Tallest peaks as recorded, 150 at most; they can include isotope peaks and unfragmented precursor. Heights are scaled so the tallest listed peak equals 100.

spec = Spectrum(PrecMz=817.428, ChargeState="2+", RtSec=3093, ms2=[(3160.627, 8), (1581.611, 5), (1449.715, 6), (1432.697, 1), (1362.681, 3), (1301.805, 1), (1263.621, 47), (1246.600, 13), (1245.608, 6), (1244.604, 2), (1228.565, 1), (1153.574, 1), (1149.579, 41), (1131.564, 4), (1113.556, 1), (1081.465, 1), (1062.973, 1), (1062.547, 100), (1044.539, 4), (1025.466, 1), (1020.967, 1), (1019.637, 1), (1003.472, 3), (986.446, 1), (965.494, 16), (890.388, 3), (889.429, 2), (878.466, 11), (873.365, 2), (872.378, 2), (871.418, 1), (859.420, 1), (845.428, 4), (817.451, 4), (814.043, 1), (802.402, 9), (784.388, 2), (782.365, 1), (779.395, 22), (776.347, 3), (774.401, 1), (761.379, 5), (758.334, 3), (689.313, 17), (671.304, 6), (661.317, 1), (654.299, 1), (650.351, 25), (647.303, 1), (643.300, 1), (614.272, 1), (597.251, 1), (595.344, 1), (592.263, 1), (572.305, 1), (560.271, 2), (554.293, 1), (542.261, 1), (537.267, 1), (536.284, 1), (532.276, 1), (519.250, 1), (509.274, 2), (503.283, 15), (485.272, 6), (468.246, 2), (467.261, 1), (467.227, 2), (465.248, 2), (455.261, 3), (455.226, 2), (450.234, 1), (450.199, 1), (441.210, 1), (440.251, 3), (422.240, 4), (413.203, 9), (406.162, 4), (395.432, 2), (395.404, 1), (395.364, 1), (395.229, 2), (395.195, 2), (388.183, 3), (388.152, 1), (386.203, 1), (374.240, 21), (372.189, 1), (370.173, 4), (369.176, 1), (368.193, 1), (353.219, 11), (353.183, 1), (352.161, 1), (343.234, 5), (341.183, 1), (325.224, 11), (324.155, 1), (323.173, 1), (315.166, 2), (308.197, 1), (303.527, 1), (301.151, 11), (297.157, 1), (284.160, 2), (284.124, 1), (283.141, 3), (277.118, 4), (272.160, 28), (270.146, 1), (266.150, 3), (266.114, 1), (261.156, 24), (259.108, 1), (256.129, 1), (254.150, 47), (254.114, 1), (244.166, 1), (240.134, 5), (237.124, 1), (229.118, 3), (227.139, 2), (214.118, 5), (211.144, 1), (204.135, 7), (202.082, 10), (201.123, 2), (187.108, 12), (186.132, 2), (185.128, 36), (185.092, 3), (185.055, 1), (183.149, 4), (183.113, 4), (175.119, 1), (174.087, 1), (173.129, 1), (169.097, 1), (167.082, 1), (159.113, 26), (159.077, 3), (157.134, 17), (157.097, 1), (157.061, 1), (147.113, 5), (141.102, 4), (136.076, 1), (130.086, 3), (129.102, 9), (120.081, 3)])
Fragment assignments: 147.113 is y1 | 204.135 is y2 | 261.156 is y3 | 374.240 is y4 | 503.283 is y5 | 650.351 is y6 | 779.395 is y7 | 878.466 is y8 | 965.494 is y9 | 1062.547 is y10 | 1149.579 is y11 | 1263.621 is y12 | 1362.681 is y13 | 1449.715 is y14 | 185.128 is b2 | 272.160 is b3 | 485.272 is b5 | 572.305 is b6 | 1131.564 is b11 | 129.102 is y1-H2O | 130.086 is y1-NH3 | 187.108 is y2-NH3 | 761.379 is y7-H2O | 1044.539 is y10-H2O | 1245.608 is y12-H2O | 1246.600 is y12-NH3 | 1432.697 is y14-NH3 | 254.150 is b3-H2O | 353.219 is b4-H2O | 467.261 is b5-H2O | 468.246 is b5-NH3 | 554.293 is b6-H2O | 1113.556 is b11-H2O | 157.134 is a2 | 244.166 is a3 | 157.097 is internal SP-CO | 159.077 is internal AS | 167.082 is internal SP-H2O | 174.087 is internal NS-CO | 185.092 is internal SP | 201.123 is internal VE-CO | 202.082 is internal NS | 214.118 is internal VN | 229.118 is internal VE | 259.108 is internal EF-H2O | 266.150 is internal PSV-H2O | 277.118 is internal EF | 283.141 is internal SVN-H2O | 284.160 is internal PSV | 301.151 is internal SVN | 372.189 is internal ASVN | 388.152 is internal EFE-H2O | 388.183 is internal SVNS | 406.162 is internal EFE | 413.203 is internal PSVE | 560.271 is internal PSVEF | 689.313 is internal PSVEFE | 120.081 is Imm-F | 186.132 is b2 M+1
Putative peptide: LASVNSPSVEFEIGGK [very high]
Formula: C72H116N18O25 | Intensity explained: 76% | Order not fixed by the main ion series: L1-A2

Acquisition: organism=Schistosoma mansoni. Proteolysis was carried out with trypsin.